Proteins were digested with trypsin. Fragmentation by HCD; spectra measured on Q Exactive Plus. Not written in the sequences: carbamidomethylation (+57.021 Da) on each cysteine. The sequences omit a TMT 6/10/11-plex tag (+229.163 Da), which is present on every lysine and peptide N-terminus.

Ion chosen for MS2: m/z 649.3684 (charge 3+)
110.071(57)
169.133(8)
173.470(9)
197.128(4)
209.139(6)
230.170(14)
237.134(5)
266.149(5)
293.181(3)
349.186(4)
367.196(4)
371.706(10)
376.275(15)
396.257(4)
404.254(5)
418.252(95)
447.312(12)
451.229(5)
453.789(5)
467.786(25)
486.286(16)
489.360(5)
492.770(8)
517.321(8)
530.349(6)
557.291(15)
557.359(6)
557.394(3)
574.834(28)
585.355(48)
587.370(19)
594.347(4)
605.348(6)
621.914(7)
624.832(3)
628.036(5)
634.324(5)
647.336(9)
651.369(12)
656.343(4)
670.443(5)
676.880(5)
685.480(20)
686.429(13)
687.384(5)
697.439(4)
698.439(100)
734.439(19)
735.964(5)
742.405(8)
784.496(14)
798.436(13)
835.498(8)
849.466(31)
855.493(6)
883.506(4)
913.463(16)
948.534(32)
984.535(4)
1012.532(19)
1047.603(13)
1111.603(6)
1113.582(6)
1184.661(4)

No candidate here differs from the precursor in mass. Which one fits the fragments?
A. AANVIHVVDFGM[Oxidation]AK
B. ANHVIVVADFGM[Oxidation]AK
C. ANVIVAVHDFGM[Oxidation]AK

(A)
b and y ions that find a matching peak: 18 for A, 9 for B and 9 for C.

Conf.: very high
Peak assignments:
698.439  b5
418.252  b6^2+
110.071  H immonium
585.355  b4
948.534  y7-CH4SO
849.466  y6-CH4SO
574.834  b9^2+
467.786  b7^2+
734.439  y5-CH4SO
1012.532  y7
587.370  y4-CH4SO
913.463  y6
486.286  b3
376.275  y1
230.170  cleaved tag
1047.603  y8-CH4SO
798.436  y5
447.312  y2
651.369  y4
835.498  b6
517.321  b8^2+
1111.603  y8
530.349  y3-CH4SO
557.359  a4
209.139  int HV-CO
628.036  parent-CH4SO^3+
237.134  int HV
670.443  a5
676.880  b11^2+
451.229  int HVVD
594.347  y3
1184.661  y9-CH4SO
624.832  y9^2+
Likely interfering peptide: FVEHIEEPTPPATPVEEAKPVLK, 5+, precursor 649.77. Ions: y2 489.360, b3 605.348, y4 685.480, b4 742.405, b5 855.493, b6 984.535, b7 1113.582